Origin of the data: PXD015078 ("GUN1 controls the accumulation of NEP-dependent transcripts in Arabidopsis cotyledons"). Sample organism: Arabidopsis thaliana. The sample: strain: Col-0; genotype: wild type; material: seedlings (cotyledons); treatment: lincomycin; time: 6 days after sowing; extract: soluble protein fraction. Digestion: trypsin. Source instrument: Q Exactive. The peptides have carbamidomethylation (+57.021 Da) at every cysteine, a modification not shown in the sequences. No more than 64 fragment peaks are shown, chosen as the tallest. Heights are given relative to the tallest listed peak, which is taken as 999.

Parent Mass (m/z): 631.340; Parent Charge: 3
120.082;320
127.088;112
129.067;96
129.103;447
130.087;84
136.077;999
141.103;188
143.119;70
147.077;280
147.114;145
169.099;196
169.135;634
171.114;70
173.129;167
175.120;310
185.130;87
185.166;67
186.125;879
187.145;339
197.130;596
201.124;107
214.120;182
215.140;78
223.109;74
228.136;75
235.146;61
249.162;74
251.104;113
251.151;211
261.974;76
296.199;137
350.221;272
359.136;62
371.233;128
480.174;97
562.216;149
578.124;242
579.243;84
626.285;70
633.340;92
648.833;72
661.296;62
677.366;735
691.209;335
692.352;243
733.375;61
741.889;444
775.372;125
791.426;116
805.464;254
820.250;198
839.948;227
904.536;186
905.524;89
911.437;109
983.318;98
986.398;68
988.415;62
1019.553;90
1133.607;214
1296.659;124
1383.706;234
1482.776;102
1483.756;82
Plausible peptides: {"NVPVVSYNDVKPYIER": "99%"}
Modified residues: none; Theoretical neutral mass: 1890.9840 Da; Explained intensity: 56%; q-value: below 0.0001; Measured neutral mass: 1890.998 Da; Order not fixed by the main ion series: N1-V2, P12-E15
Peak annotations: 136.08 imm Y | 169.14 VP-28 internal | 175.12 y1 | 186.13 a2 | 197.13 VP internal | 214.12 b2 | 223.11 SY-28 internal | 251.10 SY internal | 296.20 VPV internal | 480.17 SYND internal | 648.83 y10^2+ | 677.37 y5 | 692.35 y11^2+ | 733.38 y12-17^2+ | 741.89 y12^2+ | 791.43 y13^2+ | 805.46 y6 | 839.95 y14^2+ | 904.54 y7 | 1019.55 y8 | 1133.61 y9 | 1296.66 y10 | 1383.71 y11 | 1482.78 y12